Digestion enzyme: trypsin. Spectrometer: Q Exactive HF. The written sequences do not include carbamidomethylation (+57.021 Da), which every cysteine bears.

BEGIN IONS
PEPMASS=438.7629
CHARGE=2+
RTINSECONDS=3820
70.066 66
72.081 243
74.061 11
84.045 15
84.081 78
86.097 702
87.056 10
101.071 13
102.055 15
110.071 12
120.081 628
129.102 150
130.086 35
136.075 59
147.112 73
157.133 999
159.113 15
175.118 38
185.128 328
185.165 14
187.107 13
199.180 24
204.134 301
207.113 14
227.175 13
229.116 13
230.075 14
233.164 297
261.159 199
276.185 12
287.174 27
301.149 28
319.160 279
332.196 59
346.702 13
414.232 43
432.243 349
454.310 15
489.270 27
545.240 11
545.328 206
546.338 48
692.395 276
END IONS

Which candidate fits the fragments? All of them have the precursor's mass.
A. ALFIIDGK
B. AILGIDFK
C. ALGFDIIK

Answer: A, ALFIIDGK.

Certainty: very high, 99%
Annotated peaks: 84.081: imm. K-NH3, 86.097: imm. L/I, 120.081: imm. F, 129.102: y1-H2O, 130.086: y1-NH3, 147.112: y1, 157.133: a2, 185.128: b2, 187.107: y2-NH3, 199.180: internal II-CO, 204.134: y2, 227.175: internal II, 229.116: internal ID, 233.164: internal LF-CO, 261.159: internal LF, 301.149: y3-H2O, 319.160: y3, 332.196: b3, 346.702: y6 2+, 414.232: y4-H2O, 432.243: y4, 489.270: internal FIID, 545.328: y5, 692.395: y6